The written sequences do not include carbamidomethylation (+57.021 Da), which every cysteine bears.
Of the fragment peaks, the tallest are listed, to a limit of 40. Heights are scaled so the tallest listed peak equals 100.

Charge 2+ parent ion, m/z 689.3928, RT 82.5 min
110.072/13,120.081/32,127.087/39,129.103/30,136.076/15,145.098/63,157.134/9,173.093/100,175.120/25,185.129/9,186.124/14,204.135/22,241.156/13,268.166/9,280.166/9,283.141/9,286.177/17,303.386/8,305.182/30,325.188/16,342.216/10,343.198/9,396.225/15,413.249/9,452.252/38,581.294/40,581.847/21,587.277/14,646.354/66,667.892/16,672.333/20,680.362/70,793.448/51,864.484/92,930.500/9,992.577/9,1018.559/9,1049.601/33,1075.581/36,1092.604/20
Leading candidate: TALGK[Carbamyl]AIVEFTGK [0.90]
Elemental formula: C62H104N16O19; Monoisotopic mass: 1376.7664 Da; Explained intensity: 69%; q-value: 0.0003; Protein match: Small ribosomal subunit protein uS9 (rps9, Q6LXM5); Protein positions: 79-91; Organism: Methanococcus maripaludis; Measured neutral mass: 1376.771 Da; Residues the ladder does not order: T1-A2, G12-K13
What each peak is: 120.081: immonium F, 129.103: y1-H2O, 145.098: a2, 157.134: int(AL-CO), 173.093: b2, 185.129: int(AL), 186.124: y2-H2O, 204.135: y2, 268.166: b3-H2O, 286.177: b3, 305.182: y3, 325.188: b4-H2O, 342.216: int(LGK[Carbamyl]), 343.198: b4, 413.249: int(ALGK[Carbamyl]), 452.252: y4, 581.294: y5, 680.362: y6, 793.448: y7, 864.484: y8, 1018.559: y9-NH3, 1075.581: y10-NH3, 1092.604: y10

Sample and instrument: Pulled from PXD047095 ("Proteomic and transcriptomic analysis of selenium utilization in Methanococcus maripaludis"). Sample: Methanococcus maripaludis. Recorded for this sample: strain: JJ (DSM 2067); genome: CP026606; material: cells; medium: McSe medium. The protein sample was treated with trypsin for digestion. Instrument and fragmentation method: Q Exactive, HCD.